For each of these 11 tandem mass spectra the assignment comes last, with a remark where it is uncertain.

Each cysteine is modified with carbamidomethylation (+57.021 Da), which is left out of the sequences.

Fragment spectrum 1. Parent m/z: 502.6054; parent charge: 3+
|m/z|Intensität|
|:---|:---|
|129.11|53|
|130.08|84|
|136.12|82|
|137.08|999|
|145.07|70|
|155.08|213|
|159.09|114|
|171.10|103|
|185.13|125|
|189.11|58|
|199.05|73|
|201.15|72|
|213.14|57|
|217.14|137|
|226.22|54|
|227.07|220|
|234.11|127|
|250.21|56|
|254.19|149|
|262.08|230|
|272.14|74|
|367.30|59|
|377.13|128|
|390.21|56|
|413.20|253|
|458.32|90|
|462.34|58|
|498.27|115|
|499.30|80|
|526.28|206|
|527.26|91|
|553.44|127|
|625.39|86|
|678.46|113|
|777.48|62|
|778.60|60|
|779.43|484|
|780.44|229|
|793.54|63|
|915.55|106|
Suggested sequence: TCTDIK[Label:13C(6)15N(2)]PEWLVK[Label:13C(6)15N(2)] (near certain)
Organism: Homo sapiens
Measured neutral mass: 1504.794 Da
Residues the ladder does not order: T1-C2, T3-I5
Interpreted peaks:
y1-H2O	137.08
y1	155.08
imm. W	159.09
a2	234.11
y2	254.19
b2	262.08
y3	367.30
y6^2	390.21
b7^2	413.20
y7^2	458.32
y4	553.44
y6	779.43
y6 M+1	780.44
y7	915.55

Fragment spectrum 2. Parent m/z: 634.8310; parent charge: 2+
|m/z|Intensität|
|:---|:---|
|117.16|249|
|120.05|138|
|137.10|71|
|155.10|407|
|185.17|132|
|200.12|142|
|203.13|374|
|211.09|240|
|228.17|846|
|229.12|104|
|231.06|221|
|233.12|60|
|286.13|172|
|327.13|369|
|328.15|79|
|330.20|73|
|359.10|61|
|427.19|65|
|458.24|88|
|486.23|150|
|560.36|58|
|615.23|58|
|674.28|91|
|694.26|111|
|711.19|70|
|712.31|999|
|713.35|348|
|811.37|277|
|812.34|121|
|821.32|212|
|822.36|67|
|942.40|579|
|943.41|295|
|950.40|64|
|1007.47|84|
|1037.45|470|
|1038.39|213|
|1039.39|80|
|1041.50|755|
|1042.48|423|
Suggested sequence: VQVMVPEAETR[Label:13C(6)15N(4)] (near certain)
Measured neutral mass: 1267.647 Da
Residues the ladder does not order: V1-Q2, A8-E9
Interpreted peaks:
y1	185.17
a2	200.12
b2-NH3	211.09
b2	228.17
y2	286.13
b3	327.13
b4	458.24
y4	486.23
y5	615.23
y6-H2O	694.26
y6	712.31
y6 M+1	713.35
y7	811.37
y7 M+1	812.34
y8	942.40
y8 M+1	943.41
y9	1041.50
y9 M+1	1042.48

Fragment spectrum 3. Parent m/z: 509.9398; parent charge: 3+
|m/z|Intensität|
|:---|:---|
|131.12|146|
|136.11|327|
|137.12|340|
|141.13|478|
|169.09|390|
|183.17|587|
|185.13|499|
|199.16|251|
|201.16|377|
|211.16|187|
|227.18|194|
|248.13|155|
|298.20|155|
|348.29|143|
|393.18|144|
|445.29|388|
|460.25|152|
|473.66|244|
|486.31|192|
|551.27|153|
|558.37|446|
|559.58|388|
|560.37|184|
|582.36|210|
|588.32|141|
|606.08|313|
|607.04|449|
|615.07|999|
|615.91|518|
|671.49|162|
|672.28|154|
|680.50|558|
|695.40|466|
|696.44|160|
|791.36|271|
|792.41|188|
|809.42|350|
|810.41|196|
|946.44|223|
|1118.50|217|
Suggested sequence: APLQGDHNHLFIR[Label:13C(6)15N(4)] (near certain)
Organism: Homo sapiens
Measured neutral mass: 1526.798 Da
Residues the ladder does not order: A1-P2, L3-Q4, G5-D6
Interpreted peaks:
a2	141.13
b2	169.09
y1	185.13
y2	298.20
y5^2	348.29
b4-NH3	393.18
y3	445.29
y7^2	473.66
y9-NH3^2 or y9-H2O^2	551.27
y4	558.37
b6	582.36
b11-H2O^2	607.04
y11-H2O^2	671.49
y11^2	680.50
y5	695.40
y5 M+1	696.44
y6	809.42
y6 M+1	810.41
y7	946.44
y9	1118.50

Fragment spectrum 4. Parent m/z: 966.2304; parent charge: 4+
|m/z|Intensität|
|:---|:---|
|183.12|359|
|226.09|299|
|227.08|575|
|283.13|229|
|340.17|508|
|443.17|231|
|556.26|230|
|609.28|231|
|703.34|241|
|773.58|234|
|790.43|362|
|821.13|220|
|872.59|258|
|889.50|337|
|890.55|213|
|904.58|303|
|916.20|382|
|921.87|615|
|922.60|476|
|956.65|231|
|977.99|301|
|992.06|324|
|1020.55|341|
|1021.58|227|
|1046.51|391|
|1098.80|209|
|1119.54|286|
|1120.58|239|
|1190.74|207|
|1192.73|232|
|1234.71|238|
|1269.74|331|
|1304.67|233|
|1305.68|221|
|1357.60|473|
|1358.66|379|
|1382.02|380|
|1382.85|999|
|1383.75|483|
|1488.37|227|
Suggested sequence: not identified
Measured neutral mass: 3860.892 Da

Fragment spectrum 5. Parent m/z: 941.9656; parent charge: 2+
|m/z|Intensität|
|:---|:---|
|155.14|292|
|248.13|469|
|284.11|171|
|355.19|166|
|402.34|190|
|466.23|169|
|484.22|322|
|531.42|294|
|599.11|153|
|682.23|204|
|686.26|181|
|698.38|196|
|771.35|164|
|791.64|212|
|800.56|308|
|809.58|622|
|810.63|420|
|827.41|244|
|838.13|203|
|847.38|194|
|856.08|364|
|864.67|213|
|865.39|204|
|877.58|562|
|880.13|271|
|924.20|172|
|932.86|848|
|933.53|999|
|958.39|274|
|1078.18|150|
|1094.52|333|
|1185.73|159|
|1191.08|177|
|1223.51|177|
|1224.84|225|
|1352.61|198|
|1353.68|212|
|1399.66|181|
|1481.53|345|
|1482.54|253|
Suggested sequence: EK[Label:13C(6)15N(2)]K[Label:13C(6)15N(2)]EEEK[Label:13C(6)15N(2)]MEVDEAEK[Label:13C(6)15N(2)] (near certain)
Organism: Homo sapiens
Measured neutral mass: 1881.917 Da
Residues the ladder does not order: V10-D11
Interpreted peaks:
y1	155.14
b2-H2O	248.13
y2	284.11
y3	355.19
b3	402.34
y4-H2O	466.23
y4	484.22
b4	531.42
y6	698.38
b6-H2O	771.35
b13^2 or y13-H2O^2	800.56
y13^2	809.58
y7	827.41
y14^2	877.58
precursor-H2O^2	932.86
y8	958.39
y9	1094.52
y10	1223.51
y11	1352.61
b11	1399.66
y12	1481.53
y12 M+1	1482.54

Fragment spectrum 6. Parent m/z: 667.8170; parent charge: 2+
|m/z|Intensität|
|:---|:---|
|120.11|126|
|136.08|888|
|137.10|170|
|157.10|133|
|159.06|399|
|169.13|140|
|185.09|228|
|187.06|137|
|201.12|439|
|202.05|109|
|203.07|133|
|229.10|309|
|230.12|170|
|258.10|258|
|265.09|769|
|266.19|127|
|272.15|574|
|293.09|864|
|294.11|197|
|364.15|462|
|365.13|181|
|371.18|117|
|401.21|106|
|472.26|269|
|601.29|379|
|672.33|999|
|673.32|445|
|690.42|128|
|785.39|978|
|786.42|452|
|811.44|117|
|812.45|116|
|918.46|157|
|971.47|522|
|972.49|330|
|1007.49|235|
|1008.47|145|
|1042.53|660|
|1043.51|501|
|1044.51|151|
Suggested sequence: YEAWLAEAESR[Label:13C(6)15N(4)] (near certain)
Organism: Homo sapiens
Measured neutral mass: 1333.619 Da
Residues the ladder does not order: Y1-E2
Interpreted peaks:
imm. W	159.06
y1	185.09
a2	265.09
y2	272.15
b2	293.09
b3	364.15
y3	401.21
y4	472.26
y5	601.29
y6	672.33
y6 M+1	673.32
y7	785.39
y7 M+1	786.42
y8	971.47
y8 M+1	972.49
y9	1042.53
y9 M+1	1043.51

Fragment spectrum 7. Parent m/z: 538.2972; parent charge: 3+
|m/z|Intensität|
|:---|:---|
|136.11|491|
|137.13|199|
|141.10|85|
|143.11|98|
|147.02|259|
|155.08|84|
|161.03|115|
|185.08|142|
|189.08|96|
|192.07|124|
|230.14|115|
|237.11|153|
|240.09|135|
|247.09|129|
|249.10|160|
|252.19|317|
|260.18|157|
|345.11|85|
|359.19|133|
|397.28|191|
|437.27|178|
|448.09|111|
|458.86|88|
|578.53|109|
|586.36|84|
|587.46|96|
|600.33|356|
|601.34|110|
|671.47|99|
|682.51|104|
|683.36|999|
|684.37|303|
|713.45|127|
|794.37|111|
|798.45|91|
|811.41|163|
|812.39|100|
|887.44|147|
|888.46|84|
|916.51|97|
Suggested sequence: not identified
Measured neutral mass: 1611.870 Da

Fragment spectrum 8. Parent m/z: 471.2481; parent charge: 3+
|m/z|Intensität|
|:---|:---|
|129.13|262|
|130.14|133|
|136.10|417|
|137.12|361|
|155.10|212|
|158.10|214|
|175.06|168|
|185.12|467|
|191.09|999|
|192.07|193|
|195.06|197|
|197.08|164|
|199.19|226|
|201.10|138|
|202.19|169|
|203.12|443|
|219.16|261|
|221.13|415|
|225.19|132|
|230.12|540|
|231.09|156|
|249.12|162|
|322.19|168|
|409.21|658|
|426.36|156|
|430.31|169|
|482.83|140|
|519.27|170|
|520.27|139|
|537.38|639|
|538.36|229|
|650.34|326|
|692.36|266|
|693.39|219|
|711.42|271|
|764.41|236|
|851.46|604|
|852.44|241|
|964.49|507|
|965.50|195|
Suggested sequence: AFTQLSNLQSHR[Label:13C(6)15N(4)] (near certain)
Organism: Homo sapiens
Measured neutral mass: 1410.722 Da
Residues the ladder does not order: A1-F2, T3-Q4
Interpreted peaks:
y1	185.12
a2	191.09
b2-H2O	201.10
b2	219.16
y2	322.19
y3	409.21
y7^2	426.36
y8^2	482.83
y4-H2O	519.27
y4	537.38
y4 M+1	538.36
y5	650.34
y6	764.41
y7	851.46
y7 M+1	852.44
y8	964.49
y8 M+1	965.50

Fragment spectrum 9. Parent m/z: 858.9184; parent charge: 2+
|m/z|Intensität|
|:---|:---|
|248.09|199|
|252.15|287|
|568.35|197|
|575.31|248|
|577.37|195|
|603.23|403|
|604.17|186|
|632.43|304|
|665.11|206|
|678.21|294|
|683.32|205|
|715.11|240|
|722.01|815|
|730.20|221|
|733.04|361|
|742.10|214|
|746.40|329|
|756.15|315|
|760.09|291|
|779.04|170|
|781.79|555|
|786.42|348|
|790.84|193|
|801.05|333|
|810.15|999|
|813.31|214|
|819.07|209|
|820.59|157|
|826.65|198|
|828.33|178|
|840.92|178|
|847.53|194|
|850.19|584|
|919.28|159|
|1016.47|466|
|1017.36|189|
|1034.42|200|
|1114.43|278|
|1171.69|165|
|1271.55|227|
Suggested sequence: unidentified
Measured neutral mass: 1715.822 Da

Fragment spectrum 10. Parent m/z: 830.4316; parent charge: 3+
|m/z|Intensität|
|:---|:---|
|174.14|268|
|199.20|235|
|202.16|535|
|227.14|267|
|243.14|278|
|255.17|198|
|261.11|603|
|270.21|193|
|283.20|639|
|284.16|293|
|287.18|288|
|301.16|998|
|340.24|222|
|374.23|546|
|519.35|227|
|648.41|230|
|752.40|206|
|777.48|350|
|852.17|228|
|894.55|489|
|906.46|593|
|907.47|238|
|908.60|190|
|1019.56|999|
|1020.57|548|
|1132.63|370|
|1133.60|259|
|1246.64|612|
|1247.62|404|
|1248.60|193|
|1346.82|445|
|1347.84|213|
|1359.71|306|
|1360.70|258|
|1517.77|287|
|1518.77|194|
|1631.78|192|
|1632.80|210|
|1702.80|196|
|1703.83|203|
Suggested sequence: NSVMELIANGTLNILEEENHIK[Label:13C(6)15N(2)] (near certain)
Organism: Homo sapiens
Measured neutral mass: 2488.273 Da
Residues the ladder does not order: N1-S2, M4-I7, G10-T11, N19-K22
Interpreted peaks:
a2	174.14
b2	202.16
b3-H2O	283.20
b3	301.16
y4	519.35
y5	648.41
y6	777.48
y15^2	852.17
y7	906.46
y7 M+1	907.47
y8	1019.56
y8 M+1	1020.57
y9	1132.63
y9 M+1	1133.60
y10	1246.64
y10 M+1	1247.62
y11	1359.71
y11 M+1	1360.70
y13	1517.77
y13 M+1	1518.77
y14	1631.78
y14 M+1	1632.80
y15	1702.80
y15 M+1	1703.83

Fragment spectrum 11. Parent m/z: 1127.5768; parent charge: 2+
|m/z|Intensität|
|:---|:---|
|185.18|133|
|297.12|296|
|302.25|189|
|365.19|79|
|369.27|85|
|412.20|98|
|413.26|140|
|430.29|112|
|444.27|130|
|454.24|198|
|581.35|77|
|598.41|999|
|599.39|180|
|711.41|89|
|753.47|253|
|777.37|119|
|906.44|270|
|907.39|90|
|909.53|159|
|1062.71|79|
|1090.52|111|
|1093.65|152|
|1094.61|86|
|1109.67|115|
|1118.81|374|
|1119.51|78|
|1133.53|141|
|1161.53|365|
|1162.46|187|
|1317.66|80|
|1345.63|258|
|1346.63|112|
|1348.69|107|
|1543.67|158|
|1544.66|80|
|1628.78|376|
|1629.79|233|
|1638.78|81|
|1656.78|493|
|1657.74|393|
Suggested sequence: EASR[Label:13C(6)15N(4)]PPEEPSAPSPTLPAQFK[Label:13C(6)15N(2)] (near certain)
Organism: Homo sapiens
Measured neutral mass: 2253.139 Da
Residues the ladder does not order: E1-R4, P5-E7, P9-S10, P12-S13, P14-T15, P17-A18, F20-K21
Interpreted peaks:
y2	302.25
y3-H2O	412.20
y3-NH3	413.26
y3	430.29
b4	454.24
y5-NH3	581.35
y5	598.41
y5 M+1	599.39
y6	711.41
b7	777.37
b8	906.44
b8 M+1	907.39
y8	909.53
b10	1090.52
y10	1093.65
y10 M+1	1094.61
precursor-H2O^2	1118.81
precursor-NH3^2	1119.51
a11	1133.53
b11	1161.53
b11 M+1	1162.46
a13	1317.66
b13	1345.63
b13 M+1	1346.63
y13	1348.69
b15	1543.67
b15 M+1	1544.66
a16	1628.78
b16-H2O	1638.78
b16	1656.78
b16 M+1	1657.74

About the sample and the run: Derived from Homo sapiens. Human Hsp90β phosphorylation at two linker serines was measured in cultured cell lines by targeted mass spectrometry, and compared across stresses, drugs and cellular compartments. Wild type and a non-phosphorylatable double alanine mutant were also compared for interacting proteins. Instrument | Orbitrap Fusion. Fragments were measured at unit resolution, so match them within 0.5 m/z.